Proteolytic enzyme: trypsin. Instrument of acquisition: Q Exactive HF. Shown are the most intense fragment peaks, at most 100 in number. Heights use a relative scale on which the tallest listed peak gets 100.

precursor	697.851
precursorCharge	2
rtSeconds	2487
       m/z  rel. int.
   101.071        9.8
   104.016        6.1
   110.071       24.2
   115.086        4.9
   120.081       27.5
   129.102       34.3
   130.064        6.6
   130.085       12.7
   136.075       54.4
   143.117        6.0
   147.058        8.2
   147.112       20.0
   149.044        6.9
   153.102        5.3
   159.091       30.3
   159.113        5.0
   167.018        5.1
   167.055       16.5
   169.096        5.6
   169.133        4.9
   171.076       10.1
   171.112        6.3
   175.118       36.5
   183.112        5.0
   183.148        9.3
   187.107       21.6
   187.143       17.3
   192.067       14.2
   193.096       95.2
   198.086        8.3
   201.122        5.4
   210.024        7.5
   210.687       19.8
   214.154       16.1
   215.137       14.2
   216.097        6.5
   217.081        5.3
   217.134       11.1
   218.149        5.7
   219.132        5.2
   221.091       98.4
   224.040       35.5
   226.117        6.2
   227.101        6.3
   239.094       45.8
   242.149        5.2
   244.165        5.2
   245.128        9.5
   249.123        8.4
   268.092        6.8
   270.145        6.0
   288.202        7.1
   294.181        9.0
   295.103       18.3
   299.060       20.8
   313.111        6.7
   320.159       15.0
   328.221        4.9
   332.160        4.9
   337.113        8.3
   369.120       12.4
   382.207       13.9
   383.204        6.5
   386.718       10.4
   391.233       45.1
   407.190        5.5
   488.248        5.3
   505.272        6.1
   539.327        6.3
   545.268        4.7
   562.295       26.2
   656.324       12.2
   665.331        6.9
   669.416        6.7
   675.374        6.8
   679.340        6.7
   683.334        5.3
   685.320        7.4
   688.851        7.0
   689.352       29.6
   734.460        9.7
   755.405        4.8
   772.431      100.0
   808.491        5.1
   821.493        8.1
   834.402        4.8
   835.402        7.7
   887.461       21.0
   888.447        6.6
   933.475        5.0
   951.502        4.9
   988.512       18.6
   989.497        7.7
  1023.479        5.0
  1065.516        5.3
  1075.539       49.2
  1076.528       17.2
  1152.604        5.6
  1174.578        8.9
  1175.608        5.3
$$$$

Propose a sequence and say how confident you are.
GYVSTDPIGNPFK
Certainty: high, 99%
Close rivals: none in contention

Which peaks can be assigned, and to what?
120.081 [F immonium], 129.102 [y1-H2O], 130.085 [y1-NH3], 136.075 [Y immonium], 143.117 [internal-IG-CO], 147.112 [y1], 159.113 [internal-VS-CO], 169.096 [internal-VS-H2O], 171.112 [internal-IG], 187.107 [internal-VS], 193.096 [a2], 217.081 [internal-TD], 217.134 [internal-PF-CO], 221.091 [b2], 245.128 [internal-PF], 294.181 [y2], 320.159 [b3], 382.207 [internal-PIGN], 386.718 [y7++], 391.233 [y3], 407.190 [b4], 488.248 [y4-NH3], 505.272 [y4], 545.268 [y5-NH3], 562.295 [y5], 675.374 [y6], 688.851 [p-H2O++], 755.405 [y7-NH3], 772.431 [y7], 887.461 [y8], 988.512 [y9], 1075.539 [y10]

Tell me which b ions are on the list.
b2, b3 and b4.

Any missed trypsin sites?
Zero missed sites.

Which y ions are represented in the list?
y1, y2, y3, y4, y5, y6, y7, y8, y9 and y10.